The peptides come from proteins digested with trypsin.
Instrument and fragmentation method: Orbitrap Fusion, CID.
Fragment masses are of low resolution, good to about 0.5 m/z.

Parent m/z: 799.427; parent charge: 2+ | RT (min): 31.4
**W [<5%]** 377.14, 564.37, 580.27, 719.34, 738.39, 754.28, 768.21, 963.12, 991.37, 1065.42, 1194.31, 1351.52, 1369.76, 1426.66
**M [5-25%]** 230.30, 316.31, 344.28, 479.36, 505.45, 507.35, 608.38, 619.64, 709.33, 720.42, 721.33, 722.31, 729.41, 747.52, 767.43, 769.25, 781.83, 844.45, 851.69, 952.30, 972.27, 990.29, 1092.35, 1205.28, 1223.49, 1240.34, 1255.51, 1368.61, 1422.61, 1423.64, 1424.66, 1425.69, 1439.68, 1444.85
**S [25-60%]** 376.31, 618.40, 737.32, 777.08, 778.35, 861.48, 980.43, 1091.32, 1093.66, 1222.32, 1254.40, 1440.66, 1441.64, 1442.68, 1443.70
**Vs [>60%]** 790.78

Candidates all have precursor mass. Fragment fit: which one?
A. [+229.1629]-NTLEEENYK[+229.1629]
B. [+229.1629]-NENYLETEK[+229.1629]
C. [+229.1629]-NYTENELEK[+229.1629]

C.

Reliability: firm
Ions assigned:
316.31  a1
344.28  b1
376.31  y1
377.14  y1+i
479.36  a2
505.45  y2
507.35  b2
580.27  a3
608.38  b3
618.40  y3
709.33  a4
719.34  b4-H2O
720.42  b4-NH3
729.41  y4-H2O
737.32  b4
738.39  b4+i
747.52  y4
790.78  precursor-H2O²⁺
844.45  y5-NH3
861.48  y5
980.43  b6
990.29  y6
991.37  y6+i
1091.32  y7
1092.35  y7+i
1093.66  b7
1254.40  y8
1255.51  y8+i